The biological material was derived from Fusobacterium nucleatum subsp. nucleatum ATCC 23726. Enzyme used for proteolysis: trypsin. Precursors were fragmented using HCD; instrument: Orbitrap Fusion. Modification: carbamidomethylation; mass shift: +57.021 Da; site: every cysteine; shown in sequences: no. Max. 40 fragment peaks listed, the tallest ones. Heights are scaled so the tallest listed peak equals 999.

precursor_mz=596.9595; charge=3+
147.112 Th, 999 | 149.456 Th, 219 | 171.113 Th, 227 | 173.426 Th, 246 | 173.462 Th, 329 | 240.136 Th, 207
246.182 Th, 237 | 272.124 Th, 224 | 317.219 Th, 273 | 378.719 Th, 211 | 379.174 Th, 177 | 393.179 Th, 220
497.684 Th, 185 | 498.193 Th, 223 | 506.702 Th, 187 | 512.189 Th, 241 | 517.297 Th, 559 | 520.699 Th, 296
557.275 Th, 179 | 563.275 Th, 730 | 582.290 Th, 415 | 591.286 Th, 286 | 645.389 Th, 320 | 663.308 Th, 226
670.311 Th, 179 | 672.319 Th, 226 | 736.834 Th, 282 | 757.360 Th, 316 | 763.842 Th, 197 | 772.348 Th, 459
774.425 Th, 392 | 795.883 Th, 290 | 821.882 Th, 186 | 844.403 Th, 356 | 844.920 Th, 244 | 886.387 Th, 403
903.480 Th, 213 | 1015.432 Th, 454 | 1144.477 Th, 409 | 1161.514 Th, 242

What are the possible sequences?
TPGREESEEEKAEAVK
P(correct): 99%

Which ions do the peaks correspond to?
  147.11 y1
  171.11 a2
  246.18 y2
  272.12 internal AEA
  317.22 y3
  378.72 y7-H2O++
  379.17 b7++
  517.30 y5
  563.28 y15+++
  591.29 precursor-NH3+++
  645.39 y6
  663.31 b12-H2O++
  670.31 b6
  672.32 b12++
  736.83 b13++
  757.36 b7
  763.84 b14-NH3++
  772.35 b14++
  774.43 y7
  795.88 y14++
  821.88 b15++
  844.40 y15++
  886.39 b8
  903.48 y8
  1015.43 b9
  1144.48 b10